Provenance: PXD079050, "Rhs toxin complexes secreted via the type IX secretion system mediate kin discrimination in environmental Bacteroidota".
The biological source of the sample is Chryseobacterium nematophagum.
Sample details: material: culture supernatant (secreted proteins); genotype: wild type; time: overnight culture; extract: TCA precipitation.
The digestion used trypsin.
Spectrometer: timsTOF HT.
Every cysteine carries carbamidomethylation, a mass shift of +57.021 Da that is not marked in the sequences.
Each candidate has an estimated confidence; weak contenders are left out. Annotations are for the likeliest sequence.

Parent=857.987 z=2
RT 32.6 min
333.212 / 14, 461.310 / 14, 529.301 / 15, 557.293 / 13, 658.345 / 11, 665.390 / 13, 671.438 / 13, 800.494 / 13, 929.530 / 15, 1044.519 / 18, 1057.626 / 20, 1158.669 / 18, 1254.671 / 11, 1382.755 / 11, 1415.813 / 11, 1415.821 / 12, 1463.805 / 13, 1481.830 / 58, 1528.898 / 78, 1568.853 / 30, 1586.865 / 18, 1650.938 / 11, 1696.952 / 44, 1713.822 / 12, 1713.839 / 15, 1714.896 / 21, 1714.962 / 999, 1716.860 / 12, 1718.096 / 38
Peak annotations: y3 +VSK = 333.212 | y4 +K = 461.310 | y6 +PL = 671.438 | y7 +Q(deam) = 800.494 | y8 +E = 929.530 | y9 +K = 1057.626 | y10 +T = 1158.669 | y13 +SGI = 1415.813 | y14 +L = 1528.898 | b6 = 557.293 | b7 +T = 658.345 | b10 +KEQ(deam) = 1044.519 | b12 +PL = 1254.671 | b13 +K = 1382.755 | b14 +V = 1481.830 | b15 +S = 1568.853 | b14-H2O = 1463.805 | a6 = 529.301 | precursor = 1714.962
Peptide call: ADLSGITKEQ(deam)PLKVSK (99%)
Theoretical neutral mass: 1713.9513 Da; Intensity explained: 88%; Cleavages seen: 11 of 15; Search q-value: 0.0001; From protein: Alpha-1-antiproteinase (SERPINA1, P34955); Organism: Bos taurus; Neutral mass: 1713.959 Da; Stretches of unproven order: A1-D2, S4-I6, P11-L12